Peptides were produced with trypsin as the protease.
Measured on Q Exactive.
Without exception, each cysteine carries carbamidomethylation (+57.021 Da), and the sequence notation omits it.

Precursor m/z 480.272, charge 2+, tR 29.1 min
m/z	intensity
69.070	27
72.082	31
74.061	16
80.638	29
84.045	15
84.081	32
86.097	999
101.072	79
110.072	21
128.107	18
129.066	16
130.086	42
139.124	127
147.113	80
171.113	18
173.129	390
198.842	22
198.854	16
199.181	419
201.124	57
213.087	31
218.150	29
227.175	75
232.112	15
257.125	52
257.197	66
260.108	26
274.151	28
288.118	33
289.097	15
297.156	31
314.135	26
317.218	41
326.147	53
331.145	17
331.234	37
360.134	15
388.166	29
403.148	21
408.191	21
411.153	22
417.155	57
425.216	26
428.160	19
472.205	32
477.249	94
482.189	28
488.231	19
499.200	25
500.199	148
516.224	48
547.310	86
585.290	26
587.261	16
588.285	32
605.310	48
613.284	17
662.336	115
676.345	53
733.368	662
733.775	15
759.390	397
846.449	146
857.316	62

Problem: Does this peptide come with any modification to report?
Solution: No.

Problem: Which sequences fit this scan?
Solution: {"ILGAQCVAK": 0.99}

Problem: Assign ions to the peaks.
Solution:
| m/z | ion |
|---|---|
| 72.082 | V immonium |
| 84.045 | Q-NH3 immonium |
| 84.081 | K-NH3 immonium |
| 86.097 | L/I immonium |
| 101.072 | Q immonium |
| 129.066 | internal GA |
| 130.086 | y1-NH3 |
| 147.113 | y1 |
| 171.113 | internal LG |
| 199.181 | a2 |
| 201.124 | y2-NH3 |
| 218.150 | y2 |
| 227.175 | b2 |
| 232.112 | internal CV-CO |
| 257.125 | internal GAQ |
| 260.108 | internal CV |
| 289.097 | internal QC |
| 317.218 | y3 |
| 331.145 | internal CVA |
| 360.134 | internal AQC |
| 388.166 | internal QCV |
| 417.155 | internal GAQC |
| 477.249 | y4 |
| 588.285 | y5-NH3 |
| 605.310 | y5 |
| 676.345 | y6 |
| 733.368 | y7 |
| 846.449 | y8 |
Probable second peptide in the scan: TVPDTDAIK, charge 2, m/z 480.26; its peaks: y3 331.234, y5 547.310, y6 662.336, y7 759.390